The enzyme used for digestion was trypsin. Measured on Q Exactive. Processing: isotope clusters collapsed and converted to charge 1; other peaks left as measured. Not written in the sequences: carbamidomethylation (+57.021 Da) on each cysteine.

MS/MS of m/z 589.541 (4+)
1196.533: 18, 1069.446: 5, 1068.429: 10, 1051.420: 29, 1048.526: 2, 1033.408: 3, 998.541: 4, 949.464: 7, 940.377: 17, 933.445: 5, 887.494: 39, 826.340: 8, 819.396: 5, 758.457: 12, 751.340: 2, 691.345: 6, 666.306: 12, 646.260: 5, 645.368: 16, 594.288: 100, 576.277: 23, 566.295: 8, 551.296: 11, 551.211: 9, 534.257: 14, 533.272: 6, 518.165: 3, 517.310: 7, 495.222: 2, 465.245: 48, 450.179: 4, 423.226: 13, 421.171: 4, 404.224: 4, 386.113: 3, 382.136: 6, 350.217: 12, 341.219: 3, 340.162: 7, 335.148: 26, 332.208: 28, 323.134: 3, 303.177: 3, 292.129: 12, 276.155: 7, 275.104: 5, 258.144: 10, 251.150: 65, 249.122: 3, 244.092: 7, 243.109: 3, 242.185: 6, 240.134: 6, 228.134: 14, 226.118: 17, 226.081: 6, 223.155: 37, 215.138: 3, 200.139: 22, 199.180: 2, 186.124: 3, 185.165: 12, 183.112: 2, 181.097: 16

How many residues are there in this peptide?
19 residues.

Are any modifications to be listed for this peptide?
Nope.

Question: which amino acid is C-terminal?
Lysine (K)

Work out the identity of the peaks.
276.155: y(2); 423.226: y(3); 666.306: y(5); 826.340: y(6); 940.377: y(7); 1068.429: y(8); 1196.533: y(9); 251.150: b(2); 350.217: b(3); 465.245: b(4); 594.288: b(5); 691.345: b(6); 819.396: b(7); 933.445: b(8); 258.144: y(2)-H2O; 533.272: y(4)-H2O; 534.257: y(4)-NH3; 1051.420: y(8)-NH3; 332.208: b(3)-H2O; 576.277: b(5)-H2O; 223.155: a(2); 566.295: a(5); 200.139: int. NL-CO; 226.118: int. PQ; 228.134: int. NL; 242.185: int. IK; 243.109: int. QN; 244.092: int. DQ; 340.162: int. PQN; 341.219: int. NLI; 518.165: int. QNCD

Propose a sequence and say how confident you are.
HLVDEPQNLIKQNCDQFEK
Confidence in the match: firm

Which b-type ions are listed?
b2, b3, b4, b5, b6, b7 and b8.

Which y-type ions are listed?
y2, y3, y5, y6, y7, y8 and y9.

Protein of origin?
Albumin (ALB, P02769, Bos taurus), residues 402 to 420.